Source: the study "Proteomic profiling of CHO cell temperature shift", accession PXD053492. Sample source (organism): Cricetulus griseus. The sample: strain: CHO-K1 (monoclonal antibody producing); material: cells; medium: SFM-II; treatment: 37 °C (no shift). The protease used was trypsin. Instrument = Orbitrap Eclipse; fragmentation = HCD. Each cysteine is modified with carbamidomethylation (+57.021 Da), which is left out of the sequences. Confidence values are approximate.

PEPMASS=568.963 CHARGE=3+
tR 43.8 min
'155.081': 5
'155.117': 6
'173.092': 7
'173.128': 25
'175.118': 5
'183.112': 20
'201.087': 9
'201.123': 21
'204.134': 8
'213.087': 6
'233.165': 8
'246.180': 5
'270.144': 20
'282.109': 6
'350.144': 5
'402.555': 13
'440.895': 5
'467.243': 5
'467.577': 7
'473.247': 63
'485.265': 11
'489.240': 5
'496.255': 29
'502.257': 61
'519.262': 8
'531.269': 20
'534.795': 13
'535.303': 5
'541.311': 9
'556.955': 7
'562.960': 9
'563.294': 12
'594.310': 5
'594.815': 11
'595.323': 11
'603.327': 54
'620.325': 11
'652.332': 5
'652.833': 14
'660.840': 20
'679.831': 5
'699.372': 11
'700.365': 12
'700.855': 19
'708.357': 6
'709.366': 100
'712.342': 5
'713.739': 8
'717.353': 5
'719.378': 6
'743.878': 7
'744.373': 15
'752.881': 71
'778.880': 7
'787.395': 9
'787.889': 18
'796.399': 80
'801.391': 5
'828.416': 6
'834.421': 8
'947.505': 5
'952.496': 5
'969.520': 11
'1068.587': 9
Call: LSSPDHVNRPINGNGK - 99%
PTMs: none
Elemental formula: C71H117N25O24
Monoisotopic mass: 1703.8703 Da
Bond coverage: 10 of 15
Measured neutral mass: 1703.867 Da
Cleavage: one end was not made by the enzyme
Order not fixed by the main ion series: N8-R9, P10-I11, N12-N14, G15-K16
Annotated peaks:
a2	173.128
b2-H2O	183.112
b2	201.123
y2	204.134
int. PD	213.087
b3-H2O	270.144
int. PDH	350.144
y13+++	473.247
y9++	485.265
y5	489.240
y14+++	502.257
y15+++	531.269
y10++	534.795
prec-H2O+++	562.960
prec-H2O+++ M+1	563.294
y11-NH3++	594.815
y11-NH3++ M+1	595.323
y11++	603.327
y12-NH3++	652.332
y12++	660.840
y7	699.372
y13-H2O++	700.365
y13-NH3++	700.855
y13++	709.366
y14-H2O++	743.878
y14-NH3++	744.373
y14++	752.881
y15-H2O++	787.395
y15-NH3++	787.889
y15++	796.399
y9-NH3	952.496
y9	969.520
y10	1068.587